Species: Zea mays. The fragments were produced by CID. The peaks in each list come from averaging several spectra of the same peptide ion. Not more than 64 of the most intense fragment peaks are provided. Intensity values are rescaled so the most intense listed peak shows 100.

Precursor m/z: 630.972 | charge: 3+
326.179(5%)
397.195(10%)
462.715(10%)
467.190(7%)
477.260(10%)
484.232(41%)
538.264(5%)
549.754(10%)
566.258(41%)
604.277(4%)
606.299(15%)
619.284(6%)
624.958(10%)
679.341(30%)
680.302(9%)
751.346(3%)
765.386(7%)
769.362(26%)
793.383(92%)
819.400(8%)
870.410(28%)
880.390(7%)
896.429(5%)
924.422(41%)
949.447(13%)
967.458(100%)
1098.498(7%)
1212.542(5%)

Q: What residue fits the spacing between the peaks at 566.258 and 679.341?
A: Gap of 113.083 observed, consistent with residue mass 113.084 for leucine or isoleucine (L/I).

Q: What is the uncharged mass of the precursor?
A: Result 1889.894 Da; calc: (m/z − 1.00728) × 3.

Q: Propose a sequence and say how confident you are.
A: ASHGNVLNMPTYESVSGK
Est. probability: 99%

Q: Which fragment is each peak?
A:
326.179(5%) [?]
397.195(10%) [b8++]
462.715(10%) [b9++]
467.190(7%) [b5]
477.260(10%) [y5]
484.232(41%) [y9++]
538.264(5%) [a6]
549.754(10%) [y10++]
566.258(41%) [b6]
604.277(4%) [?]
606.299(15%) [y6]
619.284(6%) [?]
624.958(10%) [parent-H2O+++]
679.341(30%) [b7]
680.302(9%) [?]
751.346(3%) [?]
765.386(7%) [a8]
769.362(26%) [y7]
793.383(92%) [b8]
819.400(8%) [?]
870.410(28%) [y8]
880.390(7%) [?]
896.429(5%) [a9]
924.422(41%) [b9]
949.447(13%) [y9-H2O]
967.458(100%) [y9]
1098.498(7%) [y10]
1212.542(5%) [y11]